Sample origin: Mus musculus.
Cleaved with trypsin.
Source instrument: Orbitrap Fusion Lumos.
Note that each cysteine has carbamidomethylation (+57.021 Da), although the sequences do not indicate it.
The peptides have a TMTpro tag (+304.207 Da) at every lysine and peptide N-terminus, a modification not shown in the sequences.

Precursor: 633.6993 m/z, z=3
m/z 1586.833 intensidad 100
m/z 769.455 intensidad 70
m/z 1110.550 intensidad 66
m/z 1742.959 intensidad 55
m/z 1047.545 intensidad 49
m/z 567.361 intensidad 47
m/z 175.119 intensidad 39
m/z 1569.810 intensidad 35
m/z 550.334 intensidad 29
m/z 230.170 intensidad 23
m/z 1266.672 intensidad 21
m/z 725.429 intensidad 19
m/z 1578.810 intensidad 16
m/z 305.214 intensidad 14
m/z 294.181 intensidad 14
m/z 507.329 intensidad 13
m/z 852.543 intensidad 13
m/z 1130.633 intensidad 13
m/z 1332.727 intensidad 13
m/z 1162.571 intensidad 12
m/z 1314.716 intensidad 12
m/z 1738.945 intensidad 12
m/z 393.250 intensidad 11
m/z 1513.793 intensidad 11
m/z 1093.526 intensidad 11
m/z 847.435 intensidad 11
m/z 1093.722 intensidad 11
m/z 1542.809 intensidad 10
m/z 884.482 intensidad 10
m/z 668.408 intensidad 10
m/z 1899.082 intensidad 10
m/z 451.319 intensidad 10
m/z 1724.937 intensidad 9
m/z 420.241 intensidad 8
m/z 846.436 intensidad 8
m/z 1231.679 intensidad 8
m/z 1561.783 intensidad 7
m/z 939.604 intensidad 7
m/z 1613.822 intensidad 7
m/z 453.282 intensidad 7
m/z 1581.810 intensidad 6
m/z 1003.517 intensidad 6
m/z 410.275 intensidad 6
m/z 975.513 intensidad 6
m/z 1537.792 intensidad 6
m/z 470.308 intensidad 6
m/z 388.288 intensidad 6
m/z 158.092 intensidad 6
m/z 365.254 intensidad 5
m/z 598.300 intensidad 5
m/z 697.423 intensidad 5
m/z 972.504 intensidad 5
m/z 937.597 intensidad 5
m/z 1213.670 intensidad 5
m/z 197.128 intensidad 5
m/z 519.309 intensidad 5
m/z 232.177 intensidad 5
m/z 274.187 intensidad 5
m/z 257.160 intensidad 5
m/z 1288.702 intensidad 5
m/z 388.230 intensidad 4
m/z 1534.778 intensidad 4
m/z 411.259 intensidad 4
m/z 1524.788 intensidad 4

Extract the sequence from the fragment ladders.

The precursor ion (m/z 633.6993, charge 3+) has a neutral mass of 1898.076 Da.

y series, C-terminal residue first, counted from water plus a proton (19.018):
y1 175.119: +156.101 = R
y2 274.187: +99.068 = V
y4 470.308: +196.121 = a gap that fits P + V (order open)
y5 567.361: +97.053 = P
y6 668.408: +101.047 = T
y7 769.455: +101.047 = T
y8 884.482: +115.027 = D
y9 1047.545: +163.063 = Y
y10 1162.571: +115.026 = D
The gap from the last y ion to the whole peptide (MH+) is 736.51, which corresponds to K(+304.21) with the terminal +304.21

b ladder from the N-terminus, baseline proton = 1.007:
b2 852.543: +851.536 = a gap that fits D + K(+304.21), after taking off the terminal +304.21 (order open)
b4 1130.633: +278.090 = a gap that fits D + Y, or F + M, or M + M(+15.99) (order open)
b5 1231.679: +101.046 = T
b6 1332.727: +101.048 = T

Reading, N- to C-terminus: KDYDTTP<gap 196.121>VR (unresolved stretches are given as masses).

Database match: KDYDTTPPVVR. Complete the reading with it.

- PV: calculated 196.121, observed 196.121
Total: 1898.076 Da calculated, 1898.076 Da from the precursor.

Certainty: 99%
Annotated peaks:
| m/z | ion |
|---|---|
| 175.119 | y1 |
| 274.187 | y2 |
| 470.308 | y4 |
| 567.361 | y5 |
| 668.408 | y6 |
| 769.455 | y7 |
| 884.482 | y8 |
| 1047.545 | y9 |
| 1162.571 | y10 |
| 852.543 | b2 |
| 1130.633 | b4 |
| 1231.679 | b5 |
| 1332.727 | b6 |
| 158.092 | y1-NH3 |
| 257.160 | y2-NH3 |
| 453.282 | y4-NH3 |
| 550.334 | y5-NH3 |
| 1213.670 | b5-H2O |
| 1314.716 | b6-H2O |
| 1899.082 | precursor |
| 294.181 | internal-PPV |
| 393.250 | internal-PPVV |
| 305.214 | whole tag |